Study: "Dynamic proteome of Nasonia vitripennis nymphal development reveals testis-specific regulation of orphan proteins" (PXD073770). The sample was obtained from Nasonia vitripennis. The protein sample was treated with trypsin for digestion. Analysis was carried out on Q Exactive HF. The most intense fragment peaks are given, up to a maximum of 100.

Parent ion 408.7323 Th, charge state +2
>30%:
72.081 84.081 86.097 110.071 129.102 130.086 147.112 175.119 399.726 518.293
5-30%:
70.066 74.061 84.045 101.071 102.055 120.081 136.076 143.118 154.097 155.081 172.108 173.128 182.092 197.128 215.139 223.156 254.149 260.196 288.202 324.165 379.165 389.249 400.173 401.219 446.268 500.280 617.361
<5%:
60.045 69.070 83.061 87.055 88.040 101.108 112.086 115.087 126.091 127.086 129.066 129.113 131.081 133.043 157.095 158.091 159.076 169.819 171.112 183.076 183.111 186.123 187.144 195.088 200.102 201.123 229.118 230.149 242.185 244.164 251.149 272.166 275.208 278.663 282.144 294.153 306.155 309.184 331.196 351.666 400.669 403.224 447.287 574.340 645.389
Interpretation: QAVETIR
Match probability: 99%
Alternatives: none found
Modifications: none
Theoretical neutral mass: 815.4501 Da
Precursor mass error: -0.1 ppm
Share of listed intensity explained: 43%
Bonds covered: 5 of 6
Source protein: 10-formyltetrahydrofolate dehydrogenase (100119020, A0A7M7G7T3)
Residues: 326-332
Protein's organism: Nasonia vitripennis
Observed mass: 815.450 Da
Peak identities: 72.081 (V immonium), 74.061 (T immonium), 84.045 (E-H2O immonium), 86.097 (L/I immonium), 101.071 (a1), 102.055 (E immonium), 112.086 (R-NH3 immonium), 129.113 (R immonium), 158.091 (y1-NH3), 172.108 (a2), 175.119 (y1), 182.092 (b2-H2O), 183.076 (b2-NH3), 200.102 (b2), 282.144 (b3-NH3), 288.202 (y2), 309.184 (y5 2+), 389.249 (y3), 399.726 (p-H2O 2+), 500.280 (y4-H2O), 518.293 (y4), 617.361 (y5)